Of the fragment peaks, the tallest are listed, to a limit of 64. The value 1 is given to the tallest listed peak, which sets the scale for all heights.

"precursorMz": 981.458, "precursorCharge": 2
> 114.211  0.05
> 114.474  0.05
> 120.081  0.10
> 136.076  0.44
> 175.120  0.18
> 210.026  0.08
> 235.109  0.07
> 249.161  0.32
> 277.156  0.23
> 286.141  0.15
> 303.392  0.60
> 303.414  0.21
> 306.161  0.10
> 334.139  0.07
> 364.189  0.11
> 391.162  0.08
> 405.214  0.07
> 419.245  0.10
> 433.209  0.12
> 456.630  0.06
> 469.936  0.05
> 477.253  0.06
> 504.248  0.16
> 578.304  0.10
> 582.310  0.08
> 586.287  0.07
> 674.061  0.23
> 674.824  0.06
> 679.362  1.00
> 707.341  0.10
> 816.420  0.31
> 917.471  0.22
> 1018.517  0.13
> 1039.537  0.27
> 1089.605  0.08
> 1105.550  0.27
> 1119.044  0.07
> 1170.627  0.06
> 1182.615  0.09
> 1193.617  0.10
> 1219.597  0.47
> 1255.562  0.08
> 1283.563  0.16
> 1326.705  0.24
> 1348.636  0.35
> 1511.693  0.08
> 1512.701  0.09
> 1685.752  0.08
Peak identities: {"175.120": "y1", "306.161": "y2", "419.245": "y3", "582.310": "y4", "679.362": "y5", "816.420": "y6", "917.471": "y7", "1018.517": "y8", "1105.550": "y9", "1219.597": "y10", "1348.636": "y11", "674.824": "y11++", "1511.693": "y12", "1685.752": "y14", "277.156": "b2", "364.189": "b3", "1283.563": "b11", "433.209": "b4-H2O", "249.161": "a2", "1255.562": "a11", "136.076": "imm Y", "1512.701": "y12 isotope"}
Assignment: YLSSYENSTTHPYIMR
Confidence: almost certain, 99%
Alternatives: -
Formula: C87H128N22O28S
Explained intensity: 60%
Bonds covered: 14 of 15
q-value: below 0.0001
Protein match: Troponin C-akin-1 protein (Tina-1, Q9W0Y1)
Residues: 133-148
Measured neutral mass: 1960.901 Da

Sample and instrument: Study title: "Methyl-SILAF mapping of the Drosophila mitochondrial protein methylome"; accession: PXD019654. The specimen is from Drosophila melanogaster. For digestion, trypsin was used. The fragmentation method was HCD.